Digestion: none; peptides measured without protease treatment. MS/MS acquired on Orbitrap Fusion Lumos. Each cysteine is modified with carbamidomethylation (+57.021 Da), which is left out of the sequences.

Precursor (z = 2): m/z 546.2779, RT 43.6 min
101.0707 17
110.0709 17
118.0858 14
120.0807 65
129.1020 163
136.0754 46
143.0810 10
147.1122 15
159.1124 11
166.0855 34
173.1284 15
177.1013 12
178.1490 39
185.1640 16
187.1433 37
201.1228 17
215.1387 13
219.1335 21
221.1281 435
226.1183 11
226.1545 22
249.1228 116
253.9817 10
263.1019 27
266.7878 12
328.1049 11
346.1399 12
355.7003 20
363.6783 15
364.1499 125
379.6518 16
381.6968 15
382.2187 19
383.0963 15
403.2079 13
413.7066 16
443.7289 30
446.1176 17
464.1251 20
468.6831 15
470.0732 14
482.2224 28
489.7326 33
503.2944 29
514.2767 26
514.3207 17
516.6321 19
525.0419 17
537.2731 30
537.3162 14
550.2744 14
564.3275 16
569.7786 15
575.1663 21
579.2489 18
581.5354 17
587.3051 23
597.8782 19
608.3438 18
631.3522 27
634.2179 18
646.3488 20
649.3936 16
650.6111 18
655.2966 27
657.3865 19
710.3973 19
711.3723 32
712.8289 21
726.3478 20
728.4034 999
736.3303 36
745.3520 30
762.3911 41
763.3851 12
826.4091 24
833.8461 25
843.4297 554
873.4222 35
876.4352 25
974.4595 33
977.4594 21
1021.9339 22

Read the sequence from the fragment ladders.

The precursor appears at m/z 546.2779 with charge 2+; its neutral mass is 1090.541 Da.

y ladder, read from the C-terminal end, beginning with water plus a proton (19.018):
y1 118.0858: +99.0680 = V
y2 219.1335: +101.0477 = T
y4 503.2944: +284.1609 = a gap, perhaps Q + R
y5 631.3522: +128.0578 = Q
y6 728.4034: +97.0512 = P
y7 843.4297: +115.0263 = D
From the final y ion to the whole peptide (MH+): 248.12 = a gap, perhaps F + T

The b ladder begins at 1.007 (a proton) and is read from the N-terminus:
b2 249.1228: +248.1155 = a gap, perhaps F + T
b3 364.1499: +115.0271 = D
b? 745.3520: +381.2021 = a stretch of undetermined residues
b? 873.4222: +128.0702 = Q
b? 974.4595: +101.0373 = T
MH+ minus water minus the last b ion: 99.08 = V

From b 745.3520, y 503.2944 and the neutral mass: 156.09 = R

These steps get as far as [248.1155]DPQRQTV, leaving the gaps open.

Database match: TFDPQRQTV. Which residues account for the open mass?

TF weighs 248.116, for the gap of 248.1155.
The whole peptide comes to 1090.541 Da, against 1090.541 measured.

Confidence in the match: 99%
Assigned peaks: y(6) at 728.4034, y(7) at 843.4297, a(2) at 221.1281, b(3) at 364.1499, b(2) at 249.1228, imm(F) at 120.0807, b(7) at 873.4222, b(8) at 974.4595, y(6)-NH3 at 711.3723, parent-H2O++ at 537.2731, b(6) at 745.3520, y(4) at 503.2944, FD internal at 263.1019, y(5) at 631.3522, y(7)-NH3 at 826.4091, y(2) at 219.1335, y(6)-H2O++ at 355.7003, y(6)-H2O at 710.3973, PQR internal at 382.2187, y(2)-H2O at 201.1228, imm(Q) at 101.0707, y(7)-NH3++ at 413.7066, y(1) at 118.0858, b(3)-H2O at 346.1399, PQ internal at 226.1183